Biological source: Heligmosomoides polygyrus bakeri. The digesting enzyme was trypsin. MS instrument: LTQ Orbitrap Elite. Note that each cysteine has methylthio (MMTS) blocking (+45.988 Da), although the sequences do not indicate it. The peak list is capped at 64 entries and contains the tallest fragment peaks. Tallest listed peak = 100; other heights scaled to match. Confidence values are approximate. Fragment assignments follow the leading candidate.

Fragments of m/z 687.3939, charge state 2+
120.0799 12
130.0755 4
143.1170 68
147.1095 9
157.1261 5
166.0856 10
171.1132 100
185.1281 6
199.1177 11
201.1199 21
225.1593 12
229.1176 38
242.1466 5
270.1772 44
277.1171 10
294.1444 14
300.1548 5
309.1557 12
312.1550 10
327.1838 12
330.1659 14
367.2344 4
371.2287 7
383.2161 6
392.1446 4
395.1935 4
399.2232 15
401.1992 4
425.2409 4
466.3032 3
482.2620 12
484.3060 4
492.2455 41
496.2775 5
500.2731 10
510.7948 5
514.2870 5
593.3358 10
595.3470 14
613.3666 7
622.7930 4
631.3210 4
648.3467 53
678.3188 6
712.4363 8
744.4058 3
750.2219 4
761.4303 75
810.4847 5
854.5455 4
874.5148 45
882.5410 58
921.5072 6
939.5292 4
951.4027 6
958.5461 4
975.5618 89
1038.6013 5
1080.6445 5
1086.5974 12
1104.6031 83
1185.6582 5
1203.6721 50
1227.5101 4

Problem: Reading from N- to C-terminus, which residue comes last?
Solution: Phenylalanine, written F.

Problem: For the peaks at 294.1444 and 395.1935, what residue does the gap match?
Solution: A difference of 101.0491 is observed; it matches threonine (T), residue mass 101.0477.

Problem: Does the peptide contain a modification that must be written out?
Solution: No modification to report.

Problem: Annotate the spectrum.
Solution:
mz,ion
166.0856,y1+
294.1444,y2+
395.1935,y3+
492.2455,y4+
648.3467,y5+
761.4303,y6+
874.5148,y7+
975.5618,y8+
1104.6031,y9+
1203.6721,y10+
171.1132,b2+
270.1772,b3+
399.2232,b4+
500.2731,b5+
882.5410,b8+
1080.6445,b10+
277.1171,y2-NH3+
631.3210,y5-NH3+
744.4058,y6-NH3+
958.5461,y8-NH3+
1086.5974,y9-H2O+
1185.6582,y10-H2O+
593.3358,y10-H2O++
482.2620,b5-H2O+
595.3470,b6-H2O+
143.1170,a2+
371.2287,a4+
854.5455,a8+
229.1176,internal VE
312.1550,internal VET-H2O
330.1659,internal VET
120.0799,imm(F)

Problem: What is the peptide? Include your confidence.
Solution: AVVETLLRPTQF (99%)

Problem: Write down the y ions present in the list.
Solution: y1, y2, y3, y4, y5, y6, y7, y8, y9 and y10.

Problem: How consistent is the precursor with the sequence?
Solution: Calculated m/z: 687.3930; error: +1.3 ppm.

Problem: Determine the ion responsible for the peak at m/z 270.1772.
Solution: The peak at m/z 270.1772 is the ion b3+, which here means the first 3 residues (AVV), charge 1+.